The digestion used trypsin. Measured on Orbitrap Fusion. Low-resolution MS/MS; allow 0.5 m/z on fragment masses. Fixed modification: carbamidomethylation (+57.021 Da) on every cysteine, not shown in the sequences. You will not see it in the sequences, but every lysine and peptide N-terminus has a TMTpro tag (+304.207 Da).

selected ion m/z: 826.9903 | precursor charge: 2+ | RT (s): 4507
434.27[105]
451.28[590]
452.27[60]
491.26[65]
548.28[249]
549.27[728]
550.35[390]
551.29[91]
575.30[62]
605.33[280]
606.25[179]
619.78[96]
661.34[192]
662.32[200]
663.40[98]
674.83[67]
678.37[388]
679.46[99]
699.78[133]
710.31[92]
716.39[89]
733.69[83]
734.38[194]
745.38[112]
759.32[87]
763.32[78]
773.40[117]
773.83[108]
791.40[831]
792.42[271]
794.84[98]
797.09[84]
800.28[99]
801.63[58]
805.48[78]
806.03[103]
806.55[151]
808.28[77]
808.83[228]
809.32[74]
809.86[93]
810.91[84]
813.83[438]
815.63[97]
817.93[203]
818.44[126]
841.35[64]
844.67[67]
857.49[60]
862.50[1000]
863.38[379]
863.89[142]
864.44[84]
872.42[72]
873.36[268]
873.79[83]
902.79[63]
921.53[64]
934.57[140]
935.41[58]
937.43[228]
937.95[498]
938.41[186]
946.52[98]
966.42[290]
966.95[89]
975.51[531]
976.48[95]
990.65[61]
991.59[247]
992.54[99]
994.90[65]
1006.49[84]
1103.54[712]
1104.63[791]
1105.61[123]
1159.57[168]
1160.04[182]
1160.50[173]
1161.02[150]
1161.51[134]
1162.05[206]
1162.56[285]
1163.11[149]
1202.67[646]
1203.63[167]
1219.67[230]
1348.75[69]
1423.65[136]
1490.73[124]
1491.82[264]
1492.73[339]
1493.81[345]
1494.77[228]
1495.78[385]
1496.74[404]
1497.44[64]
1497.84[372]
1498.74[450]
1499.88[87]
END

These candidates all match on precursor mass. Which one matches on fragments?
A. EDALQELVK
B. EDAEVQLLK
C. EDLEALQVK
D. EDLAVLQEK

Final answer: C, EDLEALQVK.

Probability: 99%
Ion assignments:
  434.27 b1
  451.28 y1
  452.27 y1 13C
  549.27 b2
  661.34 y3-NH3
  662.32 b3
  663.40 b3 13C
  678.37 y3
  679.46 y3 13C
  763.32 a4
  773.40 b4-H2O
  791.40 y4 or b4
  817.93 parent-H2O^2
  862.50 y5
  863.38 y5 13C
  975.51 b6
  976.48 b6 13C
  991.59 y6
  992.54 y6 13C
  1103.54 b7
  1104.63 y7
  1105.61 y7 13C
  1202.67 b8
  1203.63 b8 13C
  1219.67 y8